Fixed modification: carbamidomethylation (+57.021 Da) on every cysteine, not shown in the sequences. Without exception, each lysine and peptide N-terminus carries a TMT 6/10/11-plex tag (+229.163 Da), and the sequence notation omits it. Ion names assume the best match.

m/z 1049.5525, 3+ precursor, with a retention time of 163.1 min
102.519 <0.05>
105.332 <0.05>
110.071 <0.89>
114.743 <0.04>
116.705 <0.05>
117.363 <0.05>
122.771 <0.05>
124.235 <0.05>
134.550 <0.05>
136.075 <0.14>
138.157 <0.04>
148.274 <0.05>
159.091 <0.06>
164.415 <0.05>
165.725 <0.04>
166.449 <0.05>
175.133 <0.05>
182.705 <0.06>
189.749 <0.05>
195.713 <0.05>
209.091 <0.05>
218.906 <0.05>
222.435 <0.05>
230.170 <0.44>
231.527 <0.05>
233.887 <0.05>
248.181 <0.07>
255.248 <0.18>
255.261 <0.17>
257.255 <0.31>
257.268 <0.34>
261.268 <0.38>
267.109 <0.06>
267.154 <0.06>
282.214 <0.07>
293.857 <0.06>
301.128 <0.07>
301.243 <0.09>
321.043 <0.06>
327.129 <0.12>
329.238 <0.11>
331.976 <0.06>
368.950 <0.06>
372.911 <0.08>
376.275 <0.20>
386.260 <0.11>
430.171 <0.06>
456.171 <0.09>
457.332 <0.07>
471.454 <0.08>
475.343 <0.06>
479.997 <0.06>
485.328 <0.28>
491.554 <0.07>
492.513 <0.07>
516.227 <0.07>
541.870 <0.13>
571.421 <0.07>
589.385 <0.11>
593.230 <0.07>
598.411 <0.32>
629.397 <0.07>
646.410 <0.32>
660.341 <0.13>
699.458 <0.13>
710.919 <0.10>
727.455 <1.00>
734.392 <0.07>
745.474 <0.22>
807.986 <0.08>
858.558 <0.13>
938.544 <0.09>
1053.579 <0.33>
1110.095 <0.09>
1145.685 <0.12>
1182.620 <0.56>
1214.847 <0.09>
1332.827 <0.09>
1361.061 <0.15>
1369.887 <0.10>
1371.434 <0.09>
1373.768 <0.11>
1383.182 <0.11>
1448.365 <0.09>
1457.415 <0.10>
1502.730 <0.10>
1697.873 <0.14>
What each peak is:
376.275  y1 +K
475.343  y2 +V
589.385  y4 +GG
646.410  y5 +G
745.474  y6 +V
858.558  y7 +L
1145.685  y9 +WT
1373.768  y11 +PM
329.238  b1 +V
386.260  b2 +G
485.328  b3 +V
598.411  b4 +I
727.455  b5 +E
938.544  b7 +PN
1053.579  b8 +D
1182.620  b9 +E
660.341  b10²⁺ +H
301.243  a1
457.332  a3
699.458  a5
267.109  int(EH)
301.128  int(HY)
327.129  int(PND)
430.171  int(EHY)
456.171  int(EPND)
516.227  int(PMWT)
593.230  int(EHYY)
110.071  immonium H
136.075  immonium Y
159.091  immonium W
230.170  tag ion
Proposed peptides:
1) VGVIEPNDEHYYQPMWTLVGGGVK | 0.99
Modifications: only the fixed ones
Chemical formula: C139[13C]8H222N32[15N]2O40S
Theoretical neutral mass: 3145.6312 Da
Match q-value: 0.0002
Measured neutral mass: 3145.636 Da
Order taken from the database: P6-N7, Y11-Q13, P14-M15, W16-T17

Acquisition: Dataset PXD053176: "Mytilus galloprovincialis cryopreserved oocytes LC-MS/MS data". The analysed material came from Mytilus galloprovincialis. Sample conditions: material: oocytes; multiplexed conditions: seawater control, DMSO 1.5 M, ethylene glycol 1.5 M, each cryoprotectant with flash freezing or monitored slow freezing; fraction: 6. Enzyme: trypsin. These spectra were measured on LTQ Orbitrap Elite.